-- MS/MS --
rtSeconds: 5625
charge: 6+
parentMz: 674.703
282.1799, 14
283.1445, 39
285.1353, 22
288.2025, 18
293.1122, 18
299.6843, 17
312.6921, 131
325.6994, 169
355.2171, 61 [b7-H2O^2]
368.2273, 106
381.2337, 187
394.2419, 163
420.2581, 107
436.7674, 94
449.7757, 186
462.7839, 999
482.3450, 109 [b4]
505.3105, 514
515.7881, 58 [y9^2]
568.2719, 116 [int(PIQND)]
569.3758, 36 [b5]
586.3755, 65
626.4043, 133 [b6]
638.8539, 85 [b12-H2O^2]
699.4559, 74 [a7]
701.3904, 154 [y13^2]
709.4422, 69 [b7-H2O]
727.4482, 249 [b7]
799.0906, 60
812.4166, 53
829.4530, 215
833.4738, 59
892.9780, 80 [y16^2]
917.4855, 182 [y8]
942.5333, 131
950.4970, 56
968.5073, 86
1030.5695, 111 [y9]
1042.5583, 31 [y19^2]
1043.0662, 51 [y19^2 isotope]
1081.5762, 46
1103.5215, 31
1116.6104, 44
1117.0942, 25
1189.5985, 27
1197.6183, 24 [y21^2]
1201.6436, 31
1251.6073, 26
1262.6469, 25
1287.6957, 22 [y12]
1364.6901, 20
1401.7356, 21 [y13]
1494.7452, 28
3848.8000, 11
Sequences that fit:
#1 RVLISGTPIQNDLLEYFSLVHFVNSGILGTAHEFKK - 0.90
Chemical formula: C187H292N48O52
Calculated mass: 4042.1680 Da
Bond coverage: 11 of 35
From protein: DNA repair and recombination protein RAD54-like (Rad54l, P70270)
Protein positions: 320-355
Neutral mass: 4042.174 Da

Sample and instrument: The sample was obtained from Mus musculus. Digest: trypsin. Instrument and fragmentation method: Q Exactive HF-X, HCD.